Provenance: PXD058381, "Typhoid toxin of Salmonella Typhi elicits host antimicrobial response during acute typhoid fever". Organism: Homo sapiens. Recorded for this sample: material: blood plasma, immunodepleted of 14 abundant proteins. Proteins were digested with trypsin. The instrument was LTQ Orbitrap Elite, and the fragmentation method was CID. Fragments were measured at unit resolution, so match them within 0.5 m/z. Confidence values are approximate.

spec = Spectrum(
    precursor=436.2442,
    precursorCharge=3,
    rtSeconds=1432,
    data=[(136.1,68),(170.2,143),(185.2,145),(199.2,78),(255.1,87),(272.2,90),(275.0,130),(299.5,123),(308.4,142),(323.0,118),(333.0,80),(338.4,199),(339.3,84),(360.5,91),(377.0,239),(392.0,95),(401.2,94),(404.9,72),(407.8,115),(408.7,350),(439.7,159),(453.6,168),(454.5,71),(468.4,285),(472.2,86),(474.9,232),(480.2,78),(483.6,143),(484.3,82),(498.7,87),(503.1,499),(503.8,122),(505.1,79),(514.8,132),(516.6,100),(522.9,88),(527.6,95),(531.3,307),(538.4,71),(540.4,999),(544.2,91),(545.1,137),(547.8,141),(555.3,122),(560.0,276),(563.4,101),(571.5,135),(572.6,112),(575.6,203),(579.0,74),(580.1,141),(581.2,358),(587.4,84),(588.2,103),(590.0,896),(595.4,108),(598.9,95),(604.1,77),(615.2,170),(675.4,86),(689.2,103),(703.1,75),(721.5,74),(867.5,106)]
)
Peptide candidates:
1. KVLVDHFGYTK, 99%
Modified residues: none
Formula: C62H95N15O16
Monoisotopic mass: 1305.7081 Da
Intensity explained: 38%
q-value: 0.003
Source protein: Apolipoprotein B-100 (APOB, P04114)
Protein's organism: Homo sapiens
Observed mass: 1305.711 Da
Cleavage: one end was not made by the enzyme
Residues whose order the peaks leave open: G8-T10
Peak identities: {"468.4": "y4", "615.2": "y5", "308.4": "y5++", "377.0": "y6++", "867.5": "y7", "483.6": "y8++", "540.4": "y9++", "590.0": "y10++", "555.3": "b5", "581.2": "b10++", "531.3": "y9-H2O++", "538.4": "b5-NH3", "136.1": "imm. Y"}